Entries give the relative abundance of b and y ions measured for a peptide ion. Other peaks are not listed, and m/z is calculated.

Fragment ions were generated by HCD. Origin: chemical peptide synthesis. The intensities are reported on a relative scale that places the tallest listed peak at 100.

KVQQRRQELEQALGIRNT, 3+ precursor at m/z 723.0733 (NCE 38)
120.066 28 y1
228.171 16 b2
234.108 9 y2
398.749 19 b6^2+
462.778 10 b7^2+
527.299 44 b8^2+
560.315 34 y5
648.363 57 b10^2+
673.399 34 y6
712.392 22 b11^2+
744.436 39 y7
747.910 62 b12^2+
764.416 13 y13^2+
804.452 25 b13^2+
832.963 100 b14^2+
872.495 30 y8
889.505 31 b15^2+
1001.537 18 y9
1114.621 16 y10

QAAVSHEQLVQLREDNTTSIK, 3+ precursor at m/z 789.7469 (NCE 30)
147.113 33 y1
200.103 26 b2
260.197 14 y2
271.140 29 b3
347.229 7 y3
370.208 6 b4
663.367 6 y6
778.394 33 y7
822.949 17 y14^2+
887.471 21 y15^2+
956.000 36 y16^2+
999.516 100 y17^2+
1049.050 21 y18^2+
1084.569 24 y19^2+

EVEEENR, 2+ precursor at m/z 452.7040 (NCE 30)
175.119 10 y1
229.118 11 b2
289.162 34 y2
418.204 40 y3
547.247 64 y4
676.290 100 y5

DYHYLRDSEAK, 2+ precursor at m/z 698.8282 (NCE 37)
147.113 43 y1
218.150 48 y2
347.193 2 y3
416.156 76 b3
424.706 1 b6^2+
434.225 16 y4
482.220 2 b7^2+
491.254 2 y8^2+
525.736 5 b8^2+
549.251 7 y5
559.783 38 y9^2+
579.220 13 b4
590.257 10 b9^2+
625.775 2 b10^2+
641.315 8 y10^2+
692.304 5 b5
705.353 14 y6
818.437 42 y7
848.405 6 b6
981.500 100 y8
1050.464 4 b8
1118.559 22 y9
1179.506 24 b9
1250.544 5 b10

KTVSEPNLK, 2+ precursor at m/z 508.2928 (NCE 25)
147.113 13 y1
230.150 15 b2
260.197 4 y2
329.218 8 b3
374.240 1 y3
378.698 2 b7^2+
393.721 1 y7^2+
416.250 2 b4
435.240 2 b8^2+
444.245 2 y8^2+
471.293 35 y4
545.293 15 b5
600.335 6 y5
642.346 1 b6
687.367 37 y6
756.389 9 b7
786.436 61 y7
869.473 25 b8
887.483 100 y8

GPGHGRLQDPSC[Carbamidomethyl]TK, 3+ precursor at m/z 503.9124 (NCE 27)
147.113 13 y1
155.081 16 b2
212.103 6 b3
248.160 6 y2
349.162 11 b4
402.217 6 b8^2+
459.731 100 b9^2+
551.773 8 b11^2+
581.288 56 y10^2+
592.276 80 y5
631.788 10 b12^2+
649.817 29 y11^2+
678.328 92 y12^2+
682.312 12 b13^2+
707.303 8 y6
726.854 6 y13^2+

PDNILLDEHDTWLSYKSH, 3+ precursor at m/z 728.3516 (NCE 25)
156.077 33 y1
213.087 37 b2
243.109 36 y2
311.153 1 y5^2+
327.130 60 b3
371.204 12 y3
440.214 41 b4
511.259 5 y8^2+
524.259 5 b9^2+
534.267 11 y4
553.298 17 b5
568.772 2 y9^2+
581.772 16 b10^2+
621.299 35 y5
632.296 15 b11^2+
637.302 13 y10^2+
666.382 7 b6
701.823 30 y11^2+
725.336 9 b12^2+
734.383 28 y6
759.336 30 y12^2+
781.409 10 b7
781.878 3 b13^2+
815.878 56 y13^2+
825.394 4 b14^2+
872.420 100 y14^2+
910.452 3 b8
920.462 14 y7
928.963 18 y15^2+
970.973 2 b16^2+
985.984 42 y16^2+
1014.489 7 b17^2+
1021.510 15 y8
1043.497 39 y17^2+
1047.510 3 b9
1136.537 10 y9
1263.585 4 b11
1273.596 3 y10
1449.664 2 b12
1562.749 2 b13
1743.834 2 y14

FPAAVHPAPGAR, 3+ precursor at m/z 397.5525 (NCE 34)
175.119 35 y1
200.619 8 y4^2+
245.128 3 b2
246.156 4 y2
284.664 14 y6^2+
303.178 6 y3
312.169 3 b6^2+
316.166 4 b3
353.193 20 y7^2+
387.203 2 b4
400.230 68 y4
438.246 9 y9^2+
471.267 13 y5
473.764 19 y10^2+
486.271 2 b5
522.291 12 y11^2+
568.320 100 y6
623.330 2 b6
705.379 17 y7
804.448 4 y8
875.485 3 y9
946.522 2 y10

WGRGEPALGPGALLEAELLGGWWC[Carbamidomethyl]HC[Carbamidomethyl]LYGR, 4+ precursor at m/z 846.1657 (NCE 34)
175.119 18 y1
232.140 65 y2
342.167 10 b6^2+
377.685 14 b7^2+
395.204 43 y3
400.209 11 b3
403.192 10 y6^2+
434.227 13 b8^2+
457.231 3 b4
462.738 35 b9^2+
483.208 12 y7^2+
508.288 29 y4
511.264 24 b10^2+
539.775 80 b11^2+
575.294 100 b12^2+
586.273 45 b5
631.836 39 b13^2+
668.318 41 y5
669.287 18 y9^2+
683.326 3 b6
688.378 12 b14^2+
697.798 22 y10^2+
726.308 68 y11^2+
752.899 9 b15^2+
754.363 74 b7
782.850 42 y12^2+
788.418 6 b16^2+
805.377 40 y6
820.065 8 y21^3+
852.939 5 b17^2+
867.447 84 b8
903.914 18 y14^2+
909.481 3 b18^2+
924.469 99 b9
939.432 30 y15^2+
965.408 43 y7
1003.954 36 y16^2+
1060.496 32 y17^2+
1078.543 8 b11
1117.038 11 y18^2+
1149.580 26 b12
1151.487 37 y8
1181.067 5 y20^2+
1229.593 7 y21^2+
1258.104 4 y22^2+
1262.664 15 b13
1337.567 13 y9
1375.748 3 b14
1394.588 18 y10
1451.610 53 y11
1564.694 18 y12
1677.778 5 y13

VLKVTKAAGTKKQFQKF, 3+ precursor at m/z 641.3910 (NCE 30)
166.086 6 y1
213.160 21 b2
294.181 25 y2
341.255 9 b3
413.235 4 y6^2+
440.323 19 b4
477.282 3 y7^2+
541.371 3 b5
549.356 4 b11^2+
569.308 4 y4
613.403 4 b12^2+
627.354 10 y11^2+
677.432 5 b13^2+
691.401 12 y12^2+
697.367 5 y5
741.925 50 y13^2+
750.967 6 b14^2+
791.459 83 y14^2+
814.996 23 b15^2+
825.462 8 y6
855.507 100 y15^2+
912.049 11 y16^2+
969.609 3 b10
1111.626 5 y9
1182.663 6 y10
1253.700 4 y11

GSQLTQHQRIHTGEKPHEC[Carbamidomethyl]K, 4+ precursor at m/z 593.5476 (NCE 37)
145.061 31 b2
147.113 23 y1
273.119 31 b3
307.143 93 y2
335.652 54 y5^2+
436.186 29 y3
573.245 22 y4
586.294 30 y14^3+
628.980 27 y15^3+
662.662 81 y16^3+
670.298 91 y5
694.363 44 b12^2+
700.357 100 y17^3+
878.937 22 y14^2+
984.457 26 y8

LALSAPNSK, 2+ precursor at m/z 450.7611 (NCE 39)
147.113 57 y1
185.128 43 b2
234.145 15 y2
348.188 14 y3
394.219 6 y8^2+
445.241 100 y4
516.278 25 y5
603.310 34 y6
716.394 21 y7
787.431 8 y8

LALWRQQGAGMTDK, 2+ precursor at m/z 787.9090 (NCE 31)
147.113 100 y1
185.128 50 b2
262.140 54 y2
363.187 62 y3
494.228 18 y4
551.249 36 y5
639.306 29 y11^2+
640.393 22 b5
679.308 43 y7
695.848 42 y12^2+
714.856 21 b13^2+
731.367 37 y13^2+
896.510 26 b7
1024.569 53 b9
1081.590 39 b10
1091.526 27 y10
1212.631 71 b11
1277.606 26 y11
1428.705 56 b13